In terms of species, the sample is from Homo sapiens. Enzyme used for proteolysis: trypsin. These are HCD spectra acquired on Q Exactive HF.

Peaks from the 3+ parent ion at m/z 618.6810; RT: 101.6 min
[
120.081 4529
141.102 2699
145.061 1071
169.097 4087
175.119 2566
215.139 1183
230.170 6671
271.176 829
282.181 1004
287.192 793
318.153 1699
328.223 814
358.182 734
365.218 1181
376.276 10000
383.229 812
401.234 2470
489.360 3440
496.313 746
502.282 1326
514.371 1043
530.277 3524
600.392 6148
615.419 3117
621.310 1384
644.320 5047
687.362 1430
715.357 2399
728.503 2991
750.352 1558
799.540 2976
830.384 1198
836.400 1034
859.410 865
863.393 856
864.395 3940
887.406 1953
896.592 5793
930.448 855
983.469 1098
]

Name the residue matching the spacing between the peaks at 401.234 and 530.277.
The residue matching the gap of 129.043 is glutamate (E), residue mass 129.043.

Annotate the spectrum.
- y1, 175.119
- y4, 514.371
- y5, 615.419
- y6, 728.503
- y7, 799.540
- y8, 896.592
- b1, 287.192
- b2, 401.234
- b3, 530.277
- b4, 644.320
- b5, 715.357
- b6, 830.384
- b7, 887.406
- y2-NH3, 271.176
- a3, 502.282
- a5, 687.362
- a7, 859.410
- int. PAI, 282.181
- int. ITL, 328.223
- int. PAIT, 383.229
- int. PAITL, 496.313
- tag ion, 230.170

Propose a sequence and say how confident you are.
1) (tmt)-GNENAN(deam)GAPAITLLIR (very strong)

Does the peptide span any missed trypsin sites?
No site was missed.

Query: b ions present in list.
b1, b2, b3, b4, b5, b6 and b7.

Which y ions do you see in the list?
y1, y4, y5, y6, y7 and y8.

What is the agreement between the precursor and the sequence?
With a calculated m/z of 618.6809, the error comes to +0.1 ppm.